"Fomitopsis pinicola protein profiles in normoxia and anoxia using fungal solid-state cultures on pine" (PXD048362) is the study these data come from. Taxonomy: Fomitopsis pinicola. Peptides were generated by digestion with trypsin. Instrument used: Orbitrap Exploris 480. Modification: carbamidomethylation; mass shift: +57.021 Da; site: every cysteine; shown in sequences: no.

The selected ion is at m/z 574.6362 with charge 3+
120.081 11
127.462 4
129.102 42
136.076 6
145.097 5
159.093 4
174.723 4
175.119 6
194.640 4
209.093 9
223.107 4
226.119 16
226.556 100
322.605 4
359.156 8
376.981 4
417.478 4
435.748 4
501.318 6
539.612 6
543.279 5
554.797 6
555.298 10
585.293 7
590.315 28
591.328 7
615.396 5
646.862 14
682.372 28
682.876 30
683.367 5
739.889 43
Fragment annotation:
| m/z | ion |
|---|---|
| 739.89 | y14²⁺ |
| 682.88 | y13²⁺ 13C |
| 682.37 | y13²⁺ |
| 590.32 | y11²⁺ |
| 226.12 | b2-H2O |
| 646.86 | y12²⁺ |
| 120.08 | imm(F) |
| 359.16 | b3 |
| 554.80 | y10²⁺ |
| 175.12 | y1 |
| 543.28 | b5 |
Peptide call: DKDAIATSAFSGLNRR - probable, 90%
Chemical formula: C72H120N24O25; Cleavages seen: 6 of 15; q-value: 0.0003; Source protein: Ribosomal protein L22 (FOMPIDRAFT_1021581, S8EQT1); Observed mass: 1720.887 Da; Order taken from the database: D1-K2, T7-R15